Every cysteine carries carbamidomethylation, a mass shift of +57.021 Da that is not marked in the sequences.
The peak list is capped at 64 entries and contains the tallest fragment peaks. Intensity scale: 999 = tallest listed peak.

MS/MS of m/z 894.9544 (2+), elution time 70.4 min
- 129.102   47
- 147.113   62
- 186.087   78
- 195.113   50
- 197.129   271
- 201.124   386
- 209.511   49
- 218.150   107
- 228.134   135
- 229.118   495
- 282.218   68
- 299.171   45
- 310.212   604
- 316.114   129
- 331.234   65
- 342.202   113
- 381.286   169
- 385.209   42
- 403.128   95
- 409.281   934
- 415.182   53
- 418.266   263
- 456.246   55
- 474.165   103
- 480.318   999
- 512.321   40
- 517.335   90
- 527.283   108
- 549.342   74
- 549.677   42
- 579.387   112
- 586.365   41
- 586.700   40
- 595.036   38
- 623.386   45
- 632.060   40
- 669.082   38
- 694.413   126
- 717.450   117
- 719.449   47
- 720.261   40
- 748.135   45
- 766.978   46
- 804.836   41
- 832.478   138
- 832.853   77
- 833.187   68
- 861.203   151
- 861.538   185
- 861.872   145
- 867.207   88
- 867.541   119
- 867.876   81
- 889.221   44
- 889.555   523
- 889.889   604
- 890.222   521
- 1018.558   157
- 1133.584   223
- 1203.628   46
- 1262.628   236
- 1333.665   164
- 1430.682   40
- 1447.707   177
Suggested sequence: DLLNAEDWDSLVSLAK - very strong
Mods: none; Elemental formula: C79H125N19O28; Precursor error: +0.1 ppm; Explained intensity: 31%; Backbone bonds with an ion: 13 of 15; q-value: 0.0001; Protein match: Methionine synthase (metH, Q55786); Residues: 357-372; Species: Synechocystis sp.; Residues whose order the peaks leave open: D1-L2, S10-L11
Annotation: 129.10 -> y1-H2O; 147.11 -> y1; 201.12 -> a2; 218.15 -> y2; 229.12 -> b2; 299.17 -> int LNA; 316.11 -> int AED; 331.23 -> y3; 342.20 -> b3; 418.27 -> y4; 456.25 -> b4; 517.34 -> y5; 527.28 -> b5; 717.45 -> y7; 832.48 -> y8; 1018.56 -> y9; 1133.58 -> y10; 1262.63 -> y11; 1333.67 -> y12; 1430.68 -> y13-NH3; 1447.71 -> y13

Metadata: The sample under study is from Synechocystis sp. PCC 6803 substr. GT-I. Experimental condition: strain: PCC 6803 substrain GT-I; material: cells; medium: BG-11; setting: turbidostat photobioreactor, artificial day-night light regime, 7% CO2. The protease used was trypsin. Peptides were fragmented with HCD and the spectra were recorded on Q Exactive HF.